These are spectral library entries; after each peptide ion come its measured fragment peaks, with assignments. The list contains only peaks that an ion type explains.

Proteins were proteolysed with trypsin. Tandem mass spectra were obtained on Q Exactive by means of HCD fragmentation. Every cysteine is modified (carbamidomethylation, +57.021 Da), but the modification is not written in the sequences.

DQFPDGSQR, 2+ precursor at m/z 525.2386
1) 84.045; I=106 "Imm-Q-NH3"
2) 88.040; I=108 "a1"
3) 101.072; I=108 "Imm-Q"
4) 120.081; I=999 "Imm-F"
5) 175.119; I=386 "y1"
6) 216.098; I=59 "a2"
7) 226.083; I=90 "b2-H2O"
8) 227.066; I=126 "b2-NH3"
9) 244.093; I=851 "b2"
10) 303.175; I=54 "y2"
11) 330.159; I=174 "y6++"
12) 391.158; I=81 "b3"
13) 403.693; I=103 "y7++"
14) 447.231; I=177 "y4"
15) 562.257; I=59 "y5"
16) 659.311; I=742 "y6"
17) 806.378; I=220 "y7"
Reliability: 0.99